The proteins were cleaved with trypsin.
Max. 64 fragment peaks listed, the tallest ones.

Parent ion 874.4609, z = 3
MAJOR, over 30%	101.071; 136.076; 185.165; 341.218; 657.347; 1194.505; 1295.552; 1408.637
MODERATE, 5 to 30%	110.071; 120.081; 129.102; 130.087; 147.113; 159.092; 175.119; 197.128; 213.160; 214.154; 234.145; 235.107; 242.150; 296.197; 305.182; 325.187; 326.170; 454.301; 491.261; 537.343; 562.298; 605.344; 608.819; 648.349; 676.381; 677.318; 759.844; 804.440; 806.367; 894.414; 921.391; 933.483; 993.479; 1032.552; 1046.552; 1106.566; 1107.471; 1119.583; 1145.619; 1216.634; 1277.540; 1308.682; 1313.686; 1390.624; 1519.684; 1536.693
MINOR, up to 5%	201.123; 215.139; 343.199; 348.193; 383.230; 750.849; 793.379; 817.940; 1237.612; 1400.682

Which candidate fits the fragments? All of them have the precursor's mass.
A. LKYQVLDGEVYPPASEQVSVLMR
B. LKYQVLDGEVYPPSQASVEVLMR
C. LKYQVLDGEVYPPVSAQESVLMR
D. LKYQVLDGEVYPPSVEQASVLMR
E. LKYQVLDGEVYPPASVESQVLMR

Chosen: D (LKYQVLDGEVYPPSVEQASVLMR). Counting the matched b and y ions gives 10 for A, 10 for B, 11 for C, 14 for D and 9 for E.

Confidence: secure, 99%
Peaks accounted for:
657.347 y12 2+
101.071 imm. Q
136.076 imm. Y
1216.634 y11
1313.686 y12
933.483 y8
1145.619 b10
608.819 y11 2+
175.119 y1
1308.682 b11
1046.552 b9
804.440 y7
1119.583 y10
605.344 y5
676.381 y6
1032.552 y9
648.349 y12-H2O 2+
Likely also present: VLQLTSWDEDAWASK [z=2] - y1 147.113, b2 213.160, y2 234.145, y3 305.182, b3 341.218, b4 454.301, y4 491.261, y5 562.298, y7 806.367, y8 921.391, y9 1107.471, y10 1194.505, y11 1295.552, y12 1408.637, y13 1536.693